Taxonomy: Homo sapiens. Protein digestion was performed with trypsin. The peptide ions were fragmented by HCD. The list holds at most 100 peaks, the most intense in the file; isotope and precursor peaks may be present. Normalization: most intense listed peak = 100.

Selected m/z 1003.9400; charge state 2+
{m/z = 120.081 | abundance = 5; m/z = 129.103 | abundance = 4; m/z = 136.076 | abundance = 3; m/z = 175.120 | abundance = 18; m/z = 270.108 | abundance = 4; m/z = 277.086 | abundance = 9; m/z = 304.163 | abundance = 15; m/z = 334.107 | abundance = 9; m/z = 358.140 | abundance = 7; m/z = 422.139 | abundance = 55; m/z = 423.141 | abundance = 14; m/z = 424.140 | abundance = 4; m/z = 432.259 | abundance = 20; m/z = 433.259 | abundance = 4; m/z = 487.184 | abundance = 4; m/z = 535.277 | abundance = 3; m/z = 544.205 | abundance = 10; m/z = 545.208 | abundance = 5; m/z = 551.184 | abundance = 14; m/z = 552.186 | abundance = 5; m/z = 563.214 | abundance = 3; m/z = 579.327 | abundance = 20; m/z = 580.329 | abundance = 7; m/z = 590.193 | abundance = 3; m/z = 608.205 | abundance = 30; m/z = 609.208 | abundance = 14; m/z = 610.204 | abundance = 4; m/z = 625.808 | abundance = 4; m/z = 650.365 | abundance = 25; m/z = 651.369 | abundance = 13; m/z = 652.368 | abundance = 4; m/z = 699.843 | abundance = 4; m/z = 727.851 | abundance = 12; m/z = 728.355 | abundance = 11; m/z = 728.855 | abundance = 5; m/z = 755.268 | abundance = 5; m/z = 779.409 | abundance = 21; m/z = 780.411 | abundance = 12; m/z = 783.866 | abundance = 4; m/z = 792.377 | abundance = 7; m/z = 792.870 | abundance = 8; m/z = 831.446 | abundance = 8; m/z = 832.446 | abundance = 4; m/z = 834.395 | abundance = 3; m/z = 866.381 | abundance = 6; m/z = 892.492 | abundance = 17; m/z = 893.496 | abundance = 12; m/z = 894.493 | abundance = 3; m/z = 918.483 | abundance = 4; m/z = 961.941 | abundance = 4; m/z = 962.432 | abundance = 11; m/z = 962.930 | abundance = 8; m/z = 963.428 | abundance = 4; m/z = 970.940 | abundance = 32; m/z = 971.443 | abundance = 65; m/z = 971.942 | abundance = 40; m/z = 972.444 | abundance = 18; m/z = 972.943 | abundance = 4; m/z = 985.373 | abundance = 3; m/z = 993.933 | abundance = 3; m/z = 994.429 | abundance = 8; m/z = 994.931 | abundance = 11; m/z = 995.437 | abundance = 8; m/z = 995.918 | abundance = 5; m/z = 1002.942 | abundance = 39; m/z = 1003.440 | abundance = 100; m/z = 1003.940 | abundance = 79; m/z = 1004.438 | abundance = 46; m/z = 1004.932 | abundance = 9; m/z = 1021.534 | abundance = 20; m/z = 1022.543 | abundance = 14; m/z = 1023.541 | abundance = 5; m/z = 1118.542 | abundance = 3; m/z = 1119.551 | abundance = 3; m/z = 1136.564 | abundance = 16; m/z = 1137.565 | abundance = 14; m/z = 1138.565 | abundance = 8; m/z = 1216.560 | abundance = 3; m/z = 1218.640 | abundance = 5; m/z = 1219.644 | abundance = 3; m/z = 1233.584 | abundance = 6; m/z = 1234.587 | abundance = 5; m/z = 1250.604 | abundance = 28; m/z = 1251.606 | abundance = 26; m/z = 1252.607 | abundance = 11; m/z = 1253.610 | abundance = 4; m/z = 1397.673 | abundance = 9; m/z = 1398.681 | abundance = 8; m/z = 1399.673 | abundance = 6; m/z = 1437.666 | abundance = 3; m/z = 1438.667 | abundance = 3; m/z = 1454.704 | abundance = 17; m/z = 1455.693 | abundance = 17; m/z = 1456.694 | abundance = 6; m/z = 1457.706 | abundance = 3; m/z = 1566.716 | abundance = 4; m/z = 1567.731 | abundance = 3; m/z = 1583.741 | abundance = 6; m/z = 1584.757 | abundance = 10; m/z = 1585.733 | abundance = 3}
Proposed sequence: Q(+0.98)YMEGFNDELEAFKER
P(correct): 0.55
Other candidates: QYMEGFNDELEAFKER as its M+1 isotope, probability 0.30
Either deamidation, or the instrument picked a heavier isotope.
From protein: Hsp90 co-chaperone Cdc37 (CDC37, Q16543); Species: Homo sapiens; Measured neutral mass: 2005.865 Da
Fragment annotation (best match):
175.12 y1
304.16 y2
432.26 y3
579.33 y4
650.37 y5
779.41 y6
892.49 y7
1021.53 y8
1136.56 y9
1250.60 y10
625.81 y10++
1397.67 y11
1454.70 y12
727.85 y12++
1583.74 y13
792.38 y13++
1118.54 y9-H2O
1233.58 y10-NH3
1437.67 y12-NH3
1566.72 y13-NH3
783.87 y13-NH3++
120.08 imm. F
136.08 imm. Y
433.26 y3 M+1
580.33 y4 M+1
651.37 y5 M+1
652.37 y5 M+2
728.36 y12++ M+1
728.86 y12++ M+2
780.41 y6 M+1
893.50 y7 M+1
894.49 y7 M+2
1022.54 y8 M+1
1023.54 y8 M+2
1119.55 y9-H2O M+1
1137.57 y9 M+1
1138.57 y9 M+2
1234.59 y10-NH3 M+1
1251.61 y10 M+1
1252.61 y10 M+2
1253.61 y10 M+3
1398.68 y11 M+1
1399.67 y11 M+2
1438.67 y12-NH3 M+1
1567.73 y13-NH3 M+1
1584.76 y13 M+1